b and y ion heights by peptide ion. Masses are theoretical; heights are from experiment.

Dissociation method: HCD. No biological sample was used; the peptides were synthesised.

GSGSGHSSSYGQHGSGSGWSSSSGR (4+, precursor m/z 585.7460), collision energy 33
136.073 10 imm. Y
175.119 3 y1
202.082 1 b3
232.140 6 y2
247.122 3 y5²⁺
285.617 2 b7²⁺
289.114 1 b4
290.638 6 y6²⁺
319.172 17 y3
346.136 2 b5
383.678 2 y7²⁺
406.204 46 y4
483.195 10 b6
493.237 70 y5
570.227 8 b7
580.269 100 y6
615.250 7 b13²⁺
616.582 1 b20³⁺
624.771 4 y13²⁺
643.761 6 b14²⁺
687.277 5 b15²⁺
715.788 7 b16²⁺
717.311 7 y15²⁺
732.641 3 y23³⁺
744.291 7 b9
759.304 11 b17²⁺
766.348 6 y7
787.814 54 b18²⁺
798.843 7 y16²⁺
823.369 3 y8
842.359 7 y17²⁺
880.854 9 b19²⁺
907.354 2 b10
910.401 1 y9
924.370 3 b20²⁺
964.375 3 b11
1054.455 1 y11
1092.434 7 b12
1111.476 2 y12
1229.493 2 b13

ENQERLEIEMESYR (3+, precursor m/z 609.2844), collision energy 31
175.119 32 y1
244.093 6 b2
338.182 9 y2
343.152 6 y5²⁺
385.693 4 b6²⁺
425.214 38 y3
450.215 5 b7²⁺
464.216 3 y7²⁺
554.257 70 y4
657.295 5 b5
663.330 16 y10²⁺
685.297 100 y5
727.851 36 y11²⁺
770.379 9 b6
791.880 51 y12²⁺
814.340 78 y6
848.902 13 y13²⁺
899.422 32 b7
927.424 29 y7
1012.506 11 b8
1056.467 9 y8
1141.548 9 b9

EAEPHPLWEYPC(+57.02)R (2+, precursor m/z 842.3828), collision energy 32
175.119 3 y1
201.087 7 b2
330.130 3 b3
432.202 7 y3
560.766 5 y8²⁺
564.241 10 b5
595.266 14 y4
629.295 7 y9²⁺
677.822 13 y10²⁺
724.308 6 y5
774.378 2 b7
910.388 13 y6
1023.472 4 y7
1089.500 2 b9
1120.524 100 y8
1257.583 7 y9
1354.636 11 y10